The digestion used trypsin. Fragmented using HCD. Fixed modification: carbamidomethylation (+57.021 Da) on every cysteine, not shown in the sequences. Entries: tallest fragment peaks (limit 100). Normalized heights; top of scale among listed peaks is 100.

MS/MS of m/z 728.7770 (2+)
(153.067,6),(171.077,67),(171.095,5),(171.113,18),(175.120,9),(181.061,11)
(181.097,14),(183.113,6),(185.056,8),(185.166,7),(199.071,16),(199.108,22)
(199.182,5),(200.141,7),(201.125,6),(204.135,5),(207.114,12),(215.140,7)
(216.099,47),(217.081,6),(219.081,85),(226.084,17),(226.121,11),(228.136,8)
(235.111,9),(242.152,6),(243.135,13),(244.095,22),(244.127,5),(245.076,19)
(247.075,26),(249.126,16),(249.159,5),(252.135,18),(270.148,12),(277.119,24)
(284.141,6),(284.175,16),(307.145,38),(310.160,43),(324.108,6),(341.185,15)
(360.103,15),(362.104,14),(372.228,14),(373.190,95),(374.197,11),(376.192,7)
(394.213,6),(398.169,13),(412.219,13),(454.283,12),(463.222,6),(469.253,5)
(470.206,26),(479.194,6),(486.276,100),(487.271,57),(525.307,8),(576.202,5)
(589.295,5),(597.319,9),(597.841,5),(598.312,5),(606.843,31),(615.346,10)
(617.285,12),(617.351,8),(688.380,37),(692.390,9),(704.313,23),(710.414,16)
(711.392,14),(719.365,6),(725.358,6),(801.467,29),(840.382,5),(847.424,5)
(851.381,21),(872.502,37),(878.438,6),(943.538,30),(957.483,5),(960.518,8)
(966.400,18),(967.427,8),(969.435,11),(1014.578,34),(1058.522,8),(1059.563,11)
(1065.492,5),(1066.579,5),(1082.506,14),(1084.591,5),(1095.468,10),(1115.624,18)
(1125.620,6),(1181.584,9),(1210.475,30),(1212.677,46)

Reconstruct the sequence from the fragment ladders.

With a charge of 2+, the precursor at m/z 728.7770 amounts to 1455.539 Da as a neutral molecule.

y series read C-terminus first; origin at water plus a proton (19.018):
y2 307.145: +288.127 = a gap that may be C(+57.02) + K (this step gives no order)
y3 470.206: +163.061 = Y
y4 617.285: +147.079 = F
y5 704.313: +87.028 = S
y6 851.381: +147.068 = F
y7 966.400: +115.019 = D
y9 1210.475: +244.075 = a gap that may be D + E, or M(+15.99) + P (this step gives no order)
MH+ minus the last y ion: 246.07 = a gap that may be D + M (this step gives no order)

We read the b series from the N-terminus, starting from a proton (1.007):
b2 247.075: +246.068 = a gap that may be D + M (this step gives no order)
b3 362.104: +115.029 = D

From b 362.104, y 966.400 and the neutral mass: 129.05 = E

That gives <246.068>DEDFSFY<288.127>; these steps do not settle the rest.

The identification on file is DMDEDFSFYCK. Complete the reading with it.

- DM: calculated 246.067, observed 246.068
- C[Carbamidomethyl]K: calculated 288.126, observed 288.127
The whole peptide comes to 1455.532 Da, against 1455.539 measured.

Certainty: near certain, 99%
Ion assignments: 219.081 = a2, 247.075 = b2, 307.145 = y2, 362.104 = b3, 470.206 = y3, 617.285 = y4, 704.313 = y5, 851.381 = y6, 966.400 = y7, 1210.475 = y9